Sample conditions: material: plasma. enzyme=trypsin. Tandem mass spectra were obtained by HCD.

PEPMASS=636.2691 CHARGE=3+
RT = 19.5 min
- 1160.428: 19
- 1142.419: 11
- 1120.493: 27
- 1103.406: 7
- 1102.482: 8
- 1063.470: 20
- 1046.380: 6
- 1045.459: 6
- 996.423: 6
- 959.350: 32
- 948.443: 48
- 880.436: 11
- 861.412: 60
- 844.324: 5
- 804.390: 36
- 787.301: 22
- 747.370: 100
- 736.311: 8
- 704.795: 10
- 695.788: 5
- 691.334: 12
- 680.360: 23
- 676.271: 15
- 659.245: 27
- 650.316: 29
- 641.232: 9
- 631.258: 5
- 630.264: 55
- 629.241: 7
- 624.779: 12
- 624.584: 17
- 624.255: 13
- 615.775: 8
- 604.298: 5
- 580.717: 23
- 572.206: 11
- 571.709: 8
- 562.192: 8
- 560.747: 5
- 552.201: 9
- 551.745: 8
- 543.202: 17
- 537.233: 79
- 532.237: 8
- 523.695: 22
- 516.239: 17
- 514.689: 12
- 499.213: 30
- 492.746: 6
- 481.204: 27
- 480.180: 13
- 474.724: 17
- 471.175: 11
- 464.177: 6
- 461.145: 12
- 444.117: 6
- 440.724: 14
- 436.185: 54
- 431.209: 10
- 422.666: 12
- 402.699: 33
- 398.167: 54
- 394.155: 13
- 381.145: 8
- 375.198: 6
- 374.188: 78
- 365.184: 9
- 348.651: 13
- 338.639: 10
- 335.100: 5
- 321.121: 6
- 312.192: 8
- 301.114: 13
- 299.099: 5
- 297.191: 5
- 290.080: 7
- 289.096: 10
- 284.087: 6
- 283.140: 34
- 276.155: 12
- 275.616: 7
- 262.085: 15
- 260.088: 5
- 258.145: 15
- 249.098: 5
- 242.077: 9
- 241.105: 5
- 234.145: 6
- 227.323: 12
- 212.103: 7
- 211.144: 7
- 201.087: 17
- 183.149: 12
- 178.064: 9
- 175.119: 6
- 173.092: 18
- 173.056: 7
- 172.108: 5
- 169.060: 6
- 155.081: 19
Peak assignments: {"276.155": "y(2)+ +EK", "436.185": "y(3)+ +C[Carbamidomethyl]", "537.233": "y(4)+ +T", "650.316": "y(5)+ +L", "747.370": "y(6)+ +P", "374.188": "y(6)++", "804.390": "y(7)+ +G", "402.699": "y(7)++", "861.412": "y(8)+ +G", "431.209": "y(8)++", "948.443": "y(9)+ +S", "474.724": "y(9)++", "1063.470": "y(10)+ +D", "532.237": "y(10)++", "1120.493": "y(11)+ +G", "560.747": "y(11)++", "624.779": "y(12)++ +Q", "704.795": "y(13)++ +C[Carbamidomethyl]", "155.081": "b(2)+ +PG", "283.140": "b(3)+ +Q", "398.167": "b(4)+ +D", "499.213": "b(5)+ +T", "659.245": "b(6)+ +C[Carbamidomethyl]", "787.301": "b(7)+ +Q", "844.324": "b(8)+ +G", "959.350": "b(9)+ +D", "1046.380": "b(10)+ +S", "1103.406": "b(11)+ +G", "1160.428": "b(12)+ +G", "258.145": "y(2)-H2O+", "365.184": "y(6)-H2O++", "1045.459": "y(10)-H2O+", "1102.482": "y(11)-H2O+", "551.745": "y(11)-H2O++", "615.775": "y(12)-H2O++", "695.788": "y(13)-H2O++", "481.204": "b(5)-H2O+", "641.232": "b(6)-H2O+", "1142.419": "b(12)-H2O+", "630.264": "precursor-H2O+++", "173.056": "int. GD", "183.149": "int. PL-CO", "211.144": "int. PL", "212.103": "int. GGP", "242.077": "int. GDS-H2O", "260.088": "int. GDS", "262.085": "int. TC[Carbamidomethyl]", "289.096": "int. C[Carbamidomethyl]Q", "290.080": "int. C[Carbamidomethyl]E", "301.114": "int. GQD", "312.192": "int. PLT", "461.145": "int. C[Carbamidomethyl]QGD"}
Best candidate: PGQDTC[Carbamidomethyl]QGDSGGPLTC[Carbamidomethyl]EK
Certainty: confident
Molecular formula: C74H119N23O32S2; Calculated mass: 1905.7833 Da; Precursor mass error: +1.1 ppm